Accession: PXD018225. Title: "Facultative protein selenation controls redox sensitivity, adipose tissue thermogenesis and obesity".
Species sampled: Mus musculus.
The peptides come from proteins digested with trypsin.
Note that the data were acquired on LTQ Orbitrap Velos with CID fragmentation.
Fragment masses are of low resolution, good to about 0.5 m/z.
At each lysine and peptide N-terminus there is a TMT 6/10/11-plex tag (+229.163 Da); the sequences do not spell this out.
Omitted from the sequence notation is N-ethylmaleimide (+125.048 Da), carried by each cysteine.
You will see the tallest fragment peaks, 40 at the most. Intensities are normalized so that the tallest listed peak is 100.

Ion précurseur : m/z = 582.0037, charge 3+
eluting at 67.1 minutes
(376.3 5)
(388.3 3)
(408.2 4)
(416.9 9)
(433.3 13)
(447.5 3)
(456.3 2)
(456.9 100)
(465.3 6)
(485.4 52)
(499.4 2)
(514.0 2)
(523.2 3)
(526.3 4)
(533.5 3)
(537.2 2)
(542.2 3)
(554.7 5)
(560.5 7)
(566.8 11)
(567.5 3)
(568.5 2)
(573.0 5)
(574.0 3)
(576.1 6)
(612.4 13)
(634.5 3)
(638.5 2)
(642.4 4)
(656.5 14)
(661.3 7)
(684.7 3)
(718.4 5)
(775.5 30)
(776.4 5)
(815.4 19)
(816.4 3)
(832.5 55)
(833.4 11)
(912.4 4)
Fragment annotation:
456.9 → y6 2+
832.5 → b6
485.4 → y7 2+
775.5 → b5
815.4 → y5
656.5 → b10 2+
612.4 → b4
433.3 → y2
833.4 → b6 isotope
566.8 → y8 2+
416.9 → b6 2+
661.3 → y3
465.3 → b7 2+
776.4 → b5 isotope
376.3 → y1
718.4 → y4
912.4 → y6
816.4 → y5 isotope
499.4 → b3
Best candidate: GVLLYGPPGCGK - 0.99
Modifications: only the fixed ones; Chemical formula: C75[13C]8H132N16[15N]2O20S; Theoretical neutral mass: 1742.9795 Da; Share of listed intensity explained: 83%; Cleavages seen: 9 of 11; Protein match: Outer mitochondrial transmembrane helix translocase (Atad1, Q9D5T0); Species: Mus musculus; Order not shown by the fragments: G1-L3